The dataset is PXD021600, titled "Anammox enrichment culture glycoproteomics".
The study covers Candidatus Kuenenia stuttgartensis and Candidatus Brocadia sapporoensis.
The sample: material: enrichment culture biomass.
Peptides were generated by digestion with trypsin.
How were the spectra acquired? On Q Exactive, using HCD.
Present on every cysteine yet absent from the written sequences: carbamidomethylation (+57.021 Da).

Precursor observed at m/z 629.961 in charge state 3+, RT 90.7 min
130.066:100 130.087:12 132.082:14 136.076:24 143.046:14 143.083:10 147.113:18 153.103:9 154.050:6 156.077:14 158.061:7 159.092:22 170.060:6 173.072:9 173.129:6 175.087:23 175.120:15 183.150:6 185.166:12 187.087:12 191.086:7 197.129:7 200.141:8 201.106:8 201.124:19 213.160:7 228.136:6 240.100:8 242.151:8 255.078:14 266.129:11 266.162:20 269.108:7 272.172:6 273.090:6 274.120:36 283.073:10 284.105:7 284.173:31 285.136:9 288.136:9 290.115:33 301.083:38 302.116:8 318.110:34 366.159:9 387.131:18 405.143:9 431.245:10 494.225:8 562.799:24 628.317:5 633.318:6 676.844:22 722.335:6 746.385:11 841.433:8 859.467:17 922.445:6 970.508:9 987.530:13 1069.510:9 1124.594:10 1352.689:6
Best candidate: DW[Oxidation]SMPMHQLDSLFHK
Match probability: 80%
Alternative assignments: DWSM[Oxidation]PMHQLDSLFHK, 15%
The peaks do not settle the modification site.
Measured neutral mass: 1886.861 Da
Peaks accounted for (first sequence): 318.110 -> b(2), 290.115 -> a(2), 284.173 -> y(2), 562.799 -> y(9)++, 159.092 -> imm W, 676.844 -> y(11)++, 266.162 -> y(2)-H2O, 147.113 -> y(1), 387.131 -> b(3)-H2O, 859.467 -> y(7), 987.530 -> y(8), 130.087 -> y(1)-NH3, 746.385 -> y(6), 1124.594 -> y(9), 431.245 -> y(3), 405.143 -> b(3), 970.508 -> y(8)-NH3, 366.159 -> int(PMH), 722.335 -> int(PMHQLD), 1352.689 -> y(11), 628.317 -> y(10)++